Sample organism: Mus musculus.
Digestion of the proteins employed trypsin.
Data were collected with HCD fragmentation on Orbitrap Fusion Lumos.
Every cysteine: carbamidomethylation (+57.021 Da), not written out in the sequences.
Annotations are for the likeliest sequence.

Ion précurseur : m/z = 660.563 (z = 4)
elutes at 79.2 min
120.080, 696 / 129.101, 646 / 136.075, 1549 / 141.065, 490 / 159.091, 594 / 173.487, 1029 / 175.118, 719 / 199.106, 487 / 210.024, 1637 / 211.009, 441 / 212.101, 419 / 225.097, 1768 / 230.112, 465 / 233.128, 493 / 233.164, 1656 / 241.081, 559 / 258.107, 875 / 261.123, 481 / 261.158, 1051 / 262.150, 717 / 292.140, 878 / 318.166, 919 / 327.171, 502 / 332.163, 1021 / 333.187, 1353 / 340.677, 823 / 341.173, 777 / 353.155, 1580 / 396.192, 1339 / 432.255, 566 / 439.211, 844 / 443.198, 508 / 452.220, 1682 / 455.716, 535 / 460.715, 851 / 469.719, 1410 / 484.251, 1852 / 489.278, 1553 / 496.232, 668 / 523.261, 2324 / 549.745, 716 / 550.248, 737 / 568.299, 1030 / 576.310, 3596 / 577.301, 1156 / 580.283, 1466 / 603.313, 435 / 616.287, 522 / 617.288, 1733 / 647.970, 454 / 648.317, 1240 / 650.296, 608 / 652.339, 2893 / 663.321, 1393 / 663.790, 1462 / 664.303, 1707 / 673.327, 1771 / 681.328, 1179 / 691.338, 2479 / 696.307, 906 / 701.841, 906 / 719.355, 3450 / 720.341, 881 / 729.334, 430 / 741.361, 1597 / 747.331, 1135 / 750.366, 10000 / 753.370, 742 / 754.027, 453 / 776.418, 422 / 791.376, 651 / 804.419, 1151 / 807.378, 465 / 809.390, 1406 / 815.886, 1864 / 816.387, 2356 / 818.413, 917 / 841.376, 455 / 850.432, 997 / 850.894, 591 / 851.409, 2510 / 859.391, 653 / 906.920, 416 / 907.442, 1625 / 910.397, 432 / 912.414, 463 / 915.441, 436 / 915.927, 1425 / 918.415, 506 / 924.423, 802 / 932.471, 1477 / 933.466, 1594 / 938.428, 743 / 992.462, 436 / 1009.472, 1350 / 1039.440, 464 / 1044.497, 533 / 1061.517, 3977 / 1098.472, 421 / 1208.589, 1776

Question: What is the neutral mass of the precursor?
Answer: Mass (neutral) 2638.223 Da, computed as (m/z − 1.00728) × 4.

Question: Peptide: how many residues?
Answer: Its length is 25 residues.

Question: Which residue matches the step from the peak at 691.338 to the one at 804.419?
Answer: With a residue mass of 113.084, leucine or isoleucine (L/I) matches the gap of 113.081.

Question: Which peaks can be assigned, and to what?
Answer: imm(F) = 120.08, y1 = 175.12, int. TQ-18 = 212.10, b2 = 225.10, int. TQ = 230.11, int. QE = 258.11, y2 = 262.15, int. PGH = 292.14, b7-18^2 = 332.16, y3 = 333.19, b7^2 = 341.17, b3 = 353.16, b8-18^2 = 396.19, y4 = 432.26, int. PGHF = 439.21, b4 = 452.22, b9-18^2 = 460.72, b9^2 = 469.72, y5 = 489.28, b10-18^2 = 496.23, b5 = 523.26, y6 = 576.31, b6 = 580.28, b18^3 = 650.30, b7-18 = 663.32, b7-17 = 664.30, y12^2 = 673.33, b7 = 681.33, y7 = 691.34, int. PGHFQE = 696.31, y13^2 = 701.84, y14-18^2 = 741.36, y14^2 = 750.37, b8-18 = 791.38, y8 = 804.42, y15-17^2 = 807.38, b8 = 809.39, y15^2 = 815.89, y15^2+i = 816.39, y16^2 = 851.41, y17-18^2 = 906.92, y9-18 = 915.44, y17^2 = 915.93, b17^2 = 918.42, y9 = 933.47, b9 = 938.43, b10 = 1009.47, y10-17 = 1044.50, y10 = 1061.52, y11 = 1208.59

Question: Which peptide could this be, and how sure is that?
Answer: SHQVAGTQEAMPGHFQELDSGVASR
Conf.: firm, 99%

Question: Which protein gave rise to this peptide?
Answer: G-protein coupled receptor 84 (Gpr84, Q8CIM5), residues 224 to 248.

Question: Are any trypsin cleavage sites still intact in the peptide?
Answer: Zero missed sites.